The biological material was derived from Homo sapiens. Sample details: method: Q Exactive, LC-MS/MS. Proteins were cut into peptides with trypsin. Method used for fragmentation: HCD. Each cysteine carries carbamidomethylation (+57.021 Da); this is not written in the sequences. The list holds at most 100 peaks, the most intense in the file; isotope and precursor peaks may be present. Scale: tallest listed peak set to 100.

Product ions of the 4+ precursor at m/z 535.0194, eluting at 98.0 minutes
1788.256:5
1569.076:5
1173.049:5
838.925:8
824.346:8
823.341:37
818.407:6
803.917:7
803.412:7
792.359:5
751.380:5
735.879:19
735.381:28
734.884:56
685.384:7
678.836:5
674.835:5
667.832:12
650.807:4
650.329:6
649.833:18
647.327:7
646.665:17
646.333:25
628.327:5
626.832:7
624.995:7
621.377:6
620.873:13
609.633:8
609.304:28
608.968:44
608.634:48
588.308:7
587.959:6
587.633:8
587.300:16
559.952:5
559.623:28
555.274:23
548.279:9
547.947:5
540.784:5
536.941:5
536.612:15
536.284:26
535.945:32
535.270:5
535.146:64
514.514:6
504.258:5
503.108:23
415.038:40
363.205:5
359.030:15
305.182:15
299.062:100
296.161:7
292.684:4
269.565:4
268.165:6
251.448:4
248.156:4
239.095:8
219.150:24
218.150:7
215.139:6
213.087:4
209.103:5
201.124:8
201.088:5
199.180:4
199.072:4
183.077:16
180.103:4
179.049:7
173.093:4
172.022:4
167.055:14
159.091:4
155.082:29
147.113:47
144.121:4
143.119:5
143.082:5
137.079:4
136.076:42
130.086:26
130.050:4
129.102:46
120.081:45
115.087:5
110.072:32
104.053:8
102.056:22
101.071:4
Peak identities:
147.113 → y1 +K
218.150 → y2 +A
305.182 → y3 +S
555.274 → y5 +SY
649.833 → y12^2
734.884 → y14^2 +GL
803.412 → y15^2 +H
838.925 → y16^2 +A
559.623 → y16^3
608.634 → y17^3 +M(+15.99)
646.333 → y18^3 +L
201.088 → b2 +EA
129.102 → y1-H2O
130.086 → y1-NH3
201.124 → y2-NH3
183.077 → b2-H2O
296.161 → b3-H2O
667.832 → b13-H2O^2
102.056 → a1
173.093 → a2
209.103 → int. AH
104.053 → imm. M
110.072 → imm. H
136.076 → imm. Y
137.079 → imm. Y isotope
559.952 → y16^3 isotope
608.968 → y17^3 isotope
609.304 → y17^3 2nd isotope
609.633 → y17^3 3rd isotope
646.665 → y18^3 isotope
650.329 → y12^2 isotope
735.381 → y14^2 isotope
735.879 → y14^2 2nd isotope
803.917 → y15^2 isotope
Peptide candidates:
- EALM(+15.99)AHGLGNRVSVMSYSAK (0.99)
Elemental formula: C90H149N27O29S2; Protein: Delta-aminolevulinic acid dehydratase (ALAD, P13716); Precursor neutral mass: 2136.048 Da